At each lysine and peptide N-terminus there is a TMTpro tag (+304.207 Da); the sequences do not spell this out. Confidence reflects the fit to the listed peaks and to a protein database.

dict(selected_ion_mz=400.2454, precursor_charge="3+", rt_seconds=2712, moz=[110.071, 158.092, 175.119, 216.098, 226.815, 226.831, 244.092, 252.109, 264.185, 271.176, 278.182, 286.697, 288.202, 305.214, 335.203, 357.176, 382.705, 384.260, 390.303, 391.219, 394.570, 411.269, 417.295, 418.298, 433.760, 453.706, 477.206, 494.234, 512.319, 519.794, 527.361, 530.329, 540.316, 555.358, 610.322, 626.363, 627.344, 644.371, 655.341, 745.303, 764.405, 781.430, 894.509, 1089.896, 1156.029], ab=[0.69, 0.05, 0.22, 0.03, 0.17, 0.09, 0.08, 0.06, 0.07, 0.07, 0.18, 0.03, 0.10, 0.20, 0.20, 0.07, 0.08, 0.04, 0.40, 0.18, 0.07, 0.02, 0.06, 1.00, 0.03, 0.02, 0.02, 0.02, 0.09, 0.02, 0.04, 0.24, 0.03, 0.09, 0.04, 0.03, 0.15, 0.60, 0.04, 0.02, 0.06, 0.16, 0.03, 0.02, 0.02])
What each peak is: 175.119 -> y1 +R; 288.202 -> y2 +I; 530.329 -> y4 +EL; 644.371 -> y5 +N; 781.430 -> y6 +H; 391.219 -> y6^2; 418.298 -> b1 +I; 555.358 -> b2 +H; 278.182 -> b2^2; 335.203 -> b3^2 +N; 158.092 -> y1-NH3; 271.176 -> y2-NH3; 384.260 -> y3-NH3; 512.319 -> y4-H2O; 626.363 -> y5-H2O; 627.344 -> y5-NH3; 764.405 -> y6-NH3; 382.705 -> y6-NH3^2; 390.303 -> a1; 527.361 -> a2; 394.570 -> prec-NH3^3; 216.098 -> internal NE-CO; 244.092 -> internal NE; 252.109 -> internal HN; 357.176 -> internal NEL; 494.234 -> internal HNEL; 110.071 -> immonium H; 305.214 -> whole tag
Top hit: IHNELIR
P(correct): 0.98
Alternative assignments: none
Formula: C47[13C]7H92N14[15N]2O14 | Error: -0.9 ppm | Intensity explained: 88% | Bonds covered: 5 of 6 | Stretches of unproven order: E4-L5

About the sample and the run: Derived from Bdellovibrio bacteriovorus HD100. Sample conditions: strain: HD100 and K-12 MG1655; material: cell pellet; genotype: wild type; medium: Ca/HEPES buffer. Proteolysis: trypsin. Acquisition instrument: Orbitrap Fusion Lumos.